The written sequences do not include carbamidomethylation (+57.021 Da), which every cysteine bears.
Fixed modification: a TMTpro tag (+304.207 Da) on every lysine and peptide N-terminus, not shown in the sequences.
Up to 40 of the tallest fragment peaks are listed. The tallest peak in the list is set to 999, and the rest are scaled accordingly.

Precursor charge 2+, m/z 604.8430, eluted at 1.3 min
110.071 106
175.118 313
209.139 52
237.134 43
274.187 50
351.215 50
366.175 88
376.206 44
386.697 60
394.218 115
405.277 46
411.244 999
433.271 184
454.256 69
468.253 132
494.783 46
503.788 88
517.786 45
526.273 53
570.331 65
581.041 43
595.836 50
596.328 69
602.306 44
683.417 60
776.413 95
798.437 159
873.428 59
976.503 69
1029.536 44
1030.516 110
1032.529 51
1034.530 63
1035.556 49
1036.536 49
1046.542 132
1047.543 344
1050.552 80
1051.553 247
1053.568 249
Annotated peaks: y1 at 175.118, y2 at 274.187, y3 at 411.244, y4 at 526.273, y6 at 776.413, b1 at 433.271, b2 at 570.331, b3 at 683.417, b4 at 798.437, b5++ at 468.253, b6++ at 517.786, y3-NH3 at 394.218, a1 at 405.277, prec-H2O++ at 595.836, prec-NH3++ at 596.328, HV-CO internal at 209.139, HV internal at 237.134, HLD internal at 366.175, imm(H) at 110.071
Peptide call: QHLDHVR
How sure: 99%
Modifications: only the fixed ones | Cleavages seen: 6 of 6 | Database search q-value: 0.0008 | Protein's organism: Homo sapiens | Residues the ladder does not order: none

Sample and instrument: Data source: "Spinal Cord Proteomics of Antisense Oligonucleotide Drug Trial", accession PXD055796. Sample source (organism): Homo sapiens. The sample: run type: fraction series; material: spinal cord tissue; extract: high-pH reversed-phase peptide fraction; fraction: 55. Proteolytic enzyme: trypsin. Instrument = Orbitrap Astral; fragmentation = HCD.